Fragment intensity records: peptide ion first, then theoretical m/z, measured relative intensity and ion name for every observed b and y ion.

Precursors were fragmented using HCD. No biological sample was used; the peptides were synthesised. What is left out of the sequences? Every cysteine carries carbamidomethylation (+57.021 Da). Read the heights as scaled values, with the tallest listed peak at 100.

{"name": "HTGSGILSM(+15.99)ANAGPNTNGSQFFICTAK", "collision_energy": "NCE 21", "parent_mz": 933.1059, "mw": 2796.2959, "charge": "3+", "mz": [792.877, 821.388, 1156.542, 1213.563, 578.774, 479.228, 1158.561, 763.357, 856.907, 666.357, 886.449, 1085.504, 739.381, 1272.604, 592.312, 607.285, 1029.969, 1160.045, 848.889, 971.461, 1014.508, 1066.480, 1101.540, 553.273, 1103.503, 900.424, 913.928, 1641.769, 1373.652, 1584.748, 543.256, 319.198, 820.378, 218.150, 753.389, 687.330, 892.405, 147.113, 1123.022, 956.434, 1424.659, 949.447, 239.114, 712.833, 636.806, 1525.706, 486.234, 1022.964], "rel": [100, 77, 66, 53, 49, 49, 37, 34, 34, 32, 31, 29, 28, 28, 25, 21, 18, 17, 17, 17, 16, 16, 14, 14, 14, 14, 14, 14, 13, 12, 12, 12, 10, 9, 8, 8, 7, 7, 6, 6, 6, 5, 4, 4, 4, 4, 4, 4], "assignment": ["y14^2", "y15^2", "b12", "b13", "b12^2", "y4", "y10", "b16^2", "y16^2", "b7", "y7", "b11", "y6", "y11", "y5", "b13^2", "b21^2", "b23^2", "b18^2", "b10", "y8", "y20^2", "y9", "b6", "b22^2", "b9", "y17^2", "y15", "y12", "y14", "b11^2", "y3", "b17^2", "y2", "b8", "y12^2", "b19^2", "y1", "y21^2", "b20^2", "b15", "y18^2", "b2", "b15^2", "y11^2", "b16", "b10^2", "y19^2"]}

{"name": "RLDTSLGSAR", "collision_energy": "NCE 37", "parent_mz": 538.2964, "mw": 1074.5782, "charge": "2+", "mz": [175.119, 385.219, 691.373, 919.484, 806.400, 573.299, 743.405, 830.437, 590.326, 270.192, 390.210, 901.474, 686.383, 486.267, 503.294, 246.156, 372.206, 333.188, 343.695, 415.722, 287.153, 252.150], "rel": [100, 91, 64, 29, 27, 22, 18, 16, 13, 12, 12, 12, 12, 11, 9, 7, 4, 3, 2, 2, 1, 1], "assignment": ["y1", "b3", "y7", "y9", "y8", "b5", "b7", "b8", "y6", "b2", "y4", "b9", "b6", "b4", "y5", "y2", "b7^2", "y3", "b6^2", "b8^2", "b5^2", "y5^2"]}

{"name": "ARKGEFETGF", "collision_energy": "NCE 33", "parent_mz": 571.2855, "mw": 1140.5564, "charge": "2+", "mz": [166.086, 818.416, 223.108, 542.305, 488.746, 460.235, 324.155, 689.373, 976.485, 409.711, 919.463, 228.146, 345.190, 356.240, 413.262, 914.425, 271.656, 453.198, 535.767], "rel": [100, 96, 86, 41, 40, 39, 32, 31, 24, 21, 20, 14, 13, 7, 5, 3, 2, 2, 1], "assignment": ["y1", "b7", "y2", "b5", "b9^2", "b8^2", "y3", "b6", "b9", "b7^2", "b8", "b2", "b6^2", "b3", "b4", "y8", "b5^2", "y4", "y9^2"]}

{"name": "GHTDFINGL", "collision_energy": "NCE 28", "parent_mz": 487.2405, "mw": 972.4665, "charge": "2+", "mz": [558.231, 671.315, 189.123, 132.102, 195.088, 785.358, 411.162, 842.379, 303.166, 296.135, 421.693, 336.161, 279.619], "rel": [100, 60, 48, 28, 26, 20, 19, 16, 12, 9, 5, 2, 1], "assignment": ["b5", "b6", "y2", "y1", "b2", "b7", "b4", "b8", "y3", "b3", "b8^2", "b6^2", "b5^2"]}

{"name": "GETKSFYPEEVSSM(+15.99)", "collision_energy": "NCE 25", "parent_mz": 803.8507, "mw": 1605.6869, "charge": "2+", "mz": [794.324, 813.378, 340.117, 253.085, 166.053, 1267.584, 439.186, 1168.516, 1354.616, 957.387, 650.314, 584.761, 1039.473, 1441.648, 568.228, 634.296, 503.246, 677.812, 416.214, 710.819, 187.071, 910.430, 288.119, 520.240, 697.271, 1191.487, 1319.582], "rel": [100, 83, 64, 60, 58, 38, 21, 18, 15, 13, 13, 10, 7, 6, 5, 4, 4, 3, 3, 3, 3, 2, 2, 2, 2, 1, 1], "assignment": ["y7", "b7", "y3", "y2", "y1", "b11", "y4", "b10", "b12", "y8", "b6", "b10^2", "b9", "b13", "y5", "b11^2", "b5", "b12^2", "b4", "y12^2", "b2", "b8", "b3", "b9^2", "y6", "y10", "y11"]}